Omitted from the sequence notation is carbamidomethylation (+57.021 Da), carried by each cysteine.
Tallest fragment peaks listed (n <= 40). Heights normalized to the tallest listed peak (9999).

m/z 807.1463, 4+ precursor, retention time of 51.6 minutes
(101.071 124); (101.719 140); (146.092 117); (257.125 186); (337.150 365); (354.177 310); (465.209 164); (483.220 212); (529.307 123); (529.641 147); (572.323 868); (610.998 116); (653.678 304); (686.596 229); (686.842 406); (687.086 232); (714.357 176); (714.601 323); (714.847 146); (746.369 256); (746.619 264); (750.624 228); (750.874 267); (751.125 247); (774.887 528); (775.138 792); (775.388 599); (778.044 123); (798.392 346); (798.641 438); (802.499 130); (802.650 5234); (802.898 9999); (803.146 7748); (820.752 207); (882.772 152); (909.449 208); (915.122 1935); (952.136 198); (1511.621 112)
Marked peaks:
- 529.307: y13+++
- 572.323: y14+++
- 653.678: y16+++
- 778.044: y19+++
- 820.752: y20+++
- 882.772: y22+++
- 915.122: y23+++
- 750.624: y25++++
- 774.887: y26++++
- 483.220: b4
- 1511.621: b13
- 337.150: b3-H2O
- 465.209: b4-H2O
- 802.650: parent-H2O++++
- 802.898: parent-NH3++++
- 257.125: internal QQ
- 354.177: internal PQQ
- 101.071: imm. Q
- 529.641: y13+++ M+1
- 750.874: y25++++ M+1
- 751.125: y25++++ M+2
- 775.138: y26++++ M+1
- 775.388: y26++++ M+2
- 803.146: parent-NH3++++ M+1
Match: EPQQPGEKEEDEDEQPRPIPFPRPQPR [90%]
Formula: C139H213N41O48 | Monoisotopic mass: 3224.5487 Da | Measured neutral mass: 3224.556 Da

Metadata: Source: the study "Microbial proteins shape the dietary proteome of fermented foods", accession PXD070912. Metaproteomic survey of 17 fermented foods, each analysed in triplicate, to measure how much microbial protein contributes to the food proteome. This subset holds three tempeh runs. Sample details: material: tempeh; extract: SDS lysate, S-Trap tryptic peptides. The digesting enzyme was trypsin. The instrument in this experiment was Orbitrap Exploris 480; ions were fragmented by HCD.